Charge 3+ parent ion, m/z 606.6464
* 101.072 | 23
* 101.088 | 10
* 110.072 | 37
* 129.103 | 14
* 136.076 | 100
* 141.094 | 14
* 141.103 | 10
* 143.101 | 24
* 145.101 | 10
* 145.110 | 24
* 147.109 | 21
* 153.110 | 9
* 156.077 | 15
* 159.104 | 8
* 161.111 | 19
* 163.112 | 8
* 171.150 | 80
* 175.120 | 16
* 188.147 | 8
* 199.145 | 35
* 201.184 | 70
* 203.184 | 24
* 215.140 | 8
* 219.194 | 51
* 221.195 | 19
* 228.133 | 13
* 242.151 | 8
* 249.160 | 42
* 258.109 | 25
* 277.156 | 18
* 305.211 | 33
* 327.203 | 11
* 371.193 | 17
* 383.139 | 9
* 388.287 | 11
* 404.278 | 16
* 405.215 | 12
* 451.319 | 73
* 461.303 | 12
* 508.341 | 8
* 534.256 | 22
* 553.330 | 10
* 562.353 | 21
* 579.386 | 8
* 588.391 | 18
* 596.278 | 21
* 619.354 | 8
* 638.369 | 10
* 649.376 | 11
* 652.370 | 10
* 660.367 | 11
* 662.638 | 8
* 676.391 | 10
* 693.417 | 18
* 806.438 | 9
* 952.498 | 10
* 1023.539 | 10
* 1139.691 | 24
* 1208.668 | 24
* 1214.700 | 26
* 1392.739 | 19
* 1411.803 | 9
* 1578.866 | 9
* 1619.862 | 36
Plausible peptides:
* YLQEIYNSNNQK(+304.21), high
Modified residues: an iTRAQ 8-plex tag on K12; Elemental formula: C73[13C]7H124N21[15N]O26; Monoisotopic mass: 1816.9262 Da; Precursor mass error: -4.9 ppm; Matched intensity: 30%; From protein: Fibrinogen gamma chain (FGG, P02679); Location: 135-146; Stretches of unproven order: Y1-L2, I5-N9
Ion assignments:
* 101.072 | 23 "imm. Q"
* 101.088 | 10 "unassigned"
* 110.072 | 37 "unassigned"
* 129.103 | 14 "unassigned"
* 136.076 | 100 "imm. Y"
* 141.094 | 14 "unassigned"
* 141.103 | 10 "unassigned"
* 143.101 | 24 "unassigned"
* 145.101 | 10 "unassigned"
* 145.110 | 24 "unassigned"
* 147.109 | 21 "unassigned"
* 153.110 | 9 "unassigned"
* 156.077 | 15 "unassigned"
* 159.104 | 8 "unassigned"
* 161.111 | 19 "unassigned"
* 163.112 | 8 "unassigned"
* 171.150 | 80 "unassigned"
* 175.120 | 16 "unassigned"
* 188.147 | 8 "unassigned"
* 199.145 | 35 "unassigned"
* 201.184 | 70 "unassigned"
* 203.184 | 24 "unassigned"
* 215.140 | 8 "unassigned"
* 219.194 | 51 "unassigned"
* 221.195 | 19 "unassigned"
* 228.133 | 13 "unassigned"
* 242.151 | 8 "unassigned"
* 249.160 | 42 "a2"
* 258.109 | 25 "unassigned"
* 277.156 | 18 "b2"
* 305.211 | 33 "whole tag"
* 327.203 | 11 "unassigned"
* 371.193 | 17 "internal LQE"
* 383.139 | 9 "unassigned"
* 388.287 | 11 "unassigned"
* 404.278 | 16 "unassigned"
* 405.215 | 12 "b3"
* 451.319 | 73 "y1"
* 461.303 | 12 "unassigned"
* 508.341 | 8 "unassigned"
* 534.256 | 22 "b4"
* 553.330 | 10 "unassigned"
* 562.353 | 21 "y2-NH3"
* 579.386 | 8 "y2"
* 588.391 | 18 "unassigned"
* 596.278 | 21 "unassigned"
* 619.354 | 8 "unassigned"
* 638.369 | 10 "unassigned"
* 649.376 | 11 "unassigned"
* 652.370 | 10 "unassigned"
* 660.367 | 11 "unassigned"
* 662.638 | 8 "unassigned"
* 676.391 | 10 "y3-NH3"
* 693.417 | 18 "y3"
* 806.438 | 9 "unassigned"
* 952.498 | 10 "unassigned"
* 1023.539 | 10 "unassigned"
* 1139.691 | 24 "unassigned"
* 1208.668 | 24 "unassigned"
* 1214.700 | 26 "unassigned"
* 1392.739 | 19 "unassigned"
* 1411.803 | 9 "unassigned"
* 1578.866 | 9 "unassigned"
* 1619.862 | 36 "unassigned"

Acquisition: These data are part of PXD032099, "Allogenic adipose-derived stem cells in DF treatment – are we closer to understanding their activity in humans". Taxonomy: Homo sapiens. Sample conditions: material: wound scraping; clinical group: neuropathic diabetic foot ulcer. Enzymatic digestion was performed using trypsin. Instrument for these spectra: Q Exactive. The peak lists were processed by MaxQuant, which moves fragments of known charge to their 1+ m/z.